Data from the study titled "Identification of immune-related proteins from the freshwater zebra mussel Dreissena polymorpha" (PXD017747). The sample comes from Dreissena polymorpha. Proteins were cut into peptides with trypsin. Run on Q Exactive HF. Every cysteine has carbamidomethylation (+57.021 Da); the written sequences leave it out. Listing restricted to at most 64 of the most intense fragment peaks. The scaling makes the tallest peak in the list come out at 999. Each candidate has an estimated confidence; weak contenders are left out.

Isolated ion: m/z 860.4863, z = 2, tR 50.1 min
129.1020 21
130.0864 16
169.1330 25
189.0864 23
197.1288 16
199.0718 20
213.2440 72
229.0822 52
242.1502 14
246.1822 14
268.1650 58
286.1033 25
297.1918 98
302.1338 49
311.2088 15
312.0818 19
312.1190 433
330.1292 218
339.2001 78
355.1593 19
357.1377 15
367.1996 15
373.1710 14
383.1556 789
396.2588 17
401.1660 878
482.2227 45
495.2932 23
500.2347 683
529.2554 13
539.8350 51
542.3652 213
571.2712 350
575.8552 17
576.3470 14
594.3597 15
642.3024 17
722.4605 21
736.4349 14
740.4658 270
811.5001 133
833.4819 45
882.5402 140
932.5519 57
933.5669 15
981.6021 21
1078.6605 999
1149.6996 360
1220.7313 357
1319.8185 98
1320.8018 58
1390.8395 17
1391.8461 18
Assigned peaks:
- 246.1822: y2
- 542.3652: y5
- 740.4658: y7
- 811.5001: y8
- 882.5402: y9
- 981.6021: y10
- 1078.6605: y11
- 539.8350: y11(2+)
- 1149.6996: y12
- 1220.7313: y13
- 1390.8395: y15
- 229.0822: b2
- 330.1292: b3
- 401.1660: b4
- 500.2347: b5
- 571.2712: b6
- 642.3024: b7
- 129.1020: y1-H2O
- 130.0864: y1-NH3
- 722.4605: y7-H2O
- 312.1190: b3-H2O
- 383.1556: b4-H2O
- 482.2227: b5-H2O
- 302.1338: a3
- 373.1710: a4
- 169.1330: PV-CO internal
- 197.1288: PV internal
- 242.1502: AVA internal
- 268.1650: APV internal
- 297.1918: PAK internal
- 339.2001: VAAP internal
- 367.1996: APTP internal
- 396.2588: PAKV internal
- 495.2932: PTPAK internal
- 594.3597: PTPAKV internal
- 1391.8461: y15+i
Peptide: [+42.0106]-ADTAVAAPVAAPTPAKVK (confidence 99%)
Mods: acetylation on the N-terminus | Calculated mass: 1718.9567 Da | Intensity explained: 92% | Bonds covered: 12 of 17 | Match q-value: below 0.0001 | Precursor neutral mass: 1718.958 Da | Order not shown by the fragments: A1-D2, P12-T13, P14-K16, V17-K18